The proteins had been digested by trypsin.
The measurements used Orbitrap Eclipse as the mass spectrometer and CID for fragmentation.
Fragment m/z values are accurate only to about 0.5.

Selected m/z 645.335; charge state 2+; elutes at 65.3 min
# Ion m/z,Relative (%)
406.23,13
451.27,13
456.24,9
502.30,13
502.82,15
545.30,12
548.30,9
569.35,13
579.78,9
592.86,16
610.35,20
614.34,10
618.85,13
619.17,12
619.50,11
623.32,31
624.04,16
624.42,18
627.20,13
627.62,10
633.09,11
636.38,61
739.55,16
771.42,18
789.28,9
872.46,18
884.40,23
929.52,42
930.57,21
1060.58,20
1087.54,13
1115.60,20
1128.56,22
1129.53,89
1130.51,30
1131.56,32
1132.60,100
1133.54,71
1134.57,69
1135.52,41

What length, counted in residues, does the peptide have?
8 amino acid residues.

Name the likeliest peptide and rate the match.
  [TMTpro]-TYAMTGWR [99%]

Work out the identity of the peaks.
{"b1": 406.23, "y4-NH3": 502.30, "b2": 569.35, "prec-H2O^2": 636.38, "b4": 771.42, "b5": 872.46, "y7": 884.40, "b6": 929.52, "b6 M+1": 930.57, "a7": 1087.54, "b7": 1115.60}

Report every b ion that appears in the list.
b1, b2, b4, b5, b6 and b7.